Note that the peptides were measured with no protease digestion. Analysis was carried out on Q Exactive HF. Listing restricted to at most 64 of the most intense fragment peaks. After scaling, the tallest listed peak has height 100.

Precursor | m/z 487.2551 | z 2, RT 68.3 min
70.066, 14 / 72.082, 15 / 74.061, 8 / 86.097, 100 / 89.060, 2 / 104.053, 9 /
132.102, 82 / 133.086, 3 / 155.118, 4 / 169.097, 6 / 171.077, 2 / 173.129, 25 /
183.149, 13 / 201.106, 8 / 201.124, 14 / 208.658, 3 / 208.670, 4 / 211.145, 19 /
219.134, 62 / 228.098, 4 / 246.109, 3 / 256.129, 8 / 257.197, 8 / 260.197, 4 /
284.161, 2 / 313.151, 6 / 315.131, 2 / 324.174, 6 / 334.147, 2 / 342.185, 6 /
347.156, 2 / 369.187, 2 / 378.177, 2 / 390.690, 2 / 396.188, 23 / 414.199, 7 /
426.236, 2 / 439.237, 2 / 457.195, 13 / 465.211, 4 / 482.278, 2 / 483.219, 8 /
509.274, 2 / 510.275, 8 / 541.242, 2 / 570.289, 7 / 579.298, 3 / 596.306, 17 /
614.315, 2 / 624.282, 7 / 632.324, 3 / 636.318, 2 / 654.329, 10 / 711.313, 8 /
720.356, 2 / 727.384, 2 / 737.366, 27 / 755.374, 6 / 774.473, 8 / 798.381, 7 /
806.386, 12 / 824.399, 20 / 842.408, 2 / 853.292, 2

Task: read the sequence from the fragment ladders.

Charge 2+ and m/z 487.2551 put the neutral mass of the precursor at 972.496 Da.

With water plus a proton (19.018) as the starting point, the y ladder from the C-terminus reads:
y1 132.102: +113.084 = L/I
y2 219.134: +87.032 = S
y 632.324: +413.190 = a gap, left open
From the end of the y ladder to the whole peptide (MH+): 341.18 = a gap, left open

We read the b series from the N-terminus, starting from a proton (1.007):
b2 211.145: +210.138 = a gap that may be L/I + P (this step gives no order)
b3 342.185: +131.040 = M
b4 439.237: +97.052 = P
b5 510.275: +71.038 = A
b7 654.329: +144.054 = a gap that may be G + S (this step gives no order)
b8 755.374: +101.045 = T
b9 842.408: +87.034 = S
From the last b ion up to MH+ less water: 113.08 = L/I

From these steps alone: [210.138]MPA[144.054]TSL. I and L are not distinguished.

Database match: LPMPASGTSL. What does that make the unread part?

The gap of 210.138 is LP, calculated 210.137.
The gap of 144.054 is SG, calculated 144.053.
Total: 972.495 Da calculated, 972.496 Da from the precursor.

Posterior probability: 99%
Interpreted peaks: 132.102 (y1+), 219.134 (y2+), 632.324 (y7+), 211.145 (b2+), 342.185 (b3+), 439.237 (b4+), 510.275 (b5+), 654.329 (b7+), 755.374 (b8+), 842.408 (b9+), 201.124 (y2-H2O+), 614.315 (y7-H2O+), 324.174 (b3-H2O+), 579.298 (b6-H2O+), 636.318 (b7-H2O+), 737.366 (b8-H2O+), 824.399 (b9-H2O+), 183.149 (a2+), 482.278 (a5+), 727.384 (a8+), 169.097 (PA internal), 228.098 (SGT-H2O internal), 246.109 (SGT internal), 256.129 (PAS internal), 313.151 (PASG internal), 414.199 (PASGT internal), 541.242 (PMPASG internal), 70.066 (immonium P), 74.061 (immonium T), 86.097 (immonium L/I), 104.053 (immonium M)